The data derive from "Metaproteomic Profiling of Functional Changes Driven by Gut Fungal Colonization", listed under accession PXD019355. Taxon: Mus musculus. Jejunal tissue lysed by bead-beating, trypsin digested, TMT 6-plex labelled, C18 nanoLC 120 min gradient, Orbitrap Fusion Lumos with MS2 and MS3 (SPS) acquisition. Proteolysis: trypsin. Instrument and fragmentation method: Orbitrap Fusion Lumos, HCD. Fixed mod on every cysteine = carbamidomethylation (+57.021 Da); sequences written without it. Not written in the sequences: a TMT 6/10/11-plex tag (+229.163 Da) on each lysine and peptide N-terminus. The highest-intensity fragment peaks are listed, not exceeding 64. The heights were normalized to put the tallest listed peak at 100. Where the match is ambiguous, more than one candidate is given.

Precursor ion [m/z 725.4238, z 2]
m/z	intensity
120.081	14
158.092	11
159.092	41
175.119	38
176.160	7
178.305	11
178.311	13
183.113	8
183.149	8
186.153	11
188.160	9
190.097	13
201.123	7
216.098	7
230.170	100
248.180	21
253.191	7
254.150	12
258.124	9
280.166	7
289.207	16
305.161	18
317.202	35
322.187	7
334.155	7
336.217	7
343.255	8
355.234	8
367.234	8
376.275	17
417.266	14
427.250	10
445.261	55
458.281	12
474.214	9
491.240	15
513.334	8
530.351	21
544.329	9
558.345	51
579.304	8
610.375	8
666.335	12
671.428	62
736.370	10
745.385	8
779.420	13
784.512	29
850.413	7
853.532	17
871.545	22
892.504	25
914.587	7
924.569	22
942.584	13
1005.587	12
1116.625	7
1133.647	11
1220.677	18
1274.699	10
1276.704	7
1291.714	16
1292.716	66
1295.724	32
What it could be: {"SQILISAWFR": "99%"}
Mods: only the fixed ones
Precursor error: -0.8 ppm
Matched intensity: 66%
Backbone bonds with an ion: 9 of 9
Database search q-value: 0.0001
From protein: Unconventional myosin-Ia (Myo1a, O88329)
Residues: 723-732
Organism: Mus musculus
Observed mass: 1448.833 Da
Identified fragments:
| m/z | ion |
|---|---|
| 175.119 | y1 |
| 322.187 | y2 |
| 579.304 | y4 |
| 666.335 | y5 |
| 779.420 | y6 |
| 892.504 | y7 |
| 1005.587 | y8 |
| 1133.647 | y9 |
| 317.202 | b1 |
| 445.261 | b2 |
| 558.345 | b3 |
| 671.428 | b4 |
| 784.512 | b5 |
| 871.545 | b6 |
| 942.584 | b7 |
| 158.092 | y1-NH3 |
| 305.161 | y2-NH3 |
| 491.240 | y3-NH3 |
| 1116.625 | y9-NH3 |
| 427.250 | b2-H2O |
| 853.532 | b6-H2O |
| 924.569 | b7-H2O |
| 289.207 | a1 |
| 417.266 | a2 |
| 530.351 | a3 |
| 914.587 | a7 |
| 183.113 | internal-IS-H2O |
| 201.123 | internal-IS |
| 258.124 | internal-AW |
| 334.155 | internal-WF |
| 355.234 | internal-QIL |
| 120.081 | imm(F) |
| 159.092 | imm(W) |
| 230.170 | intact tag |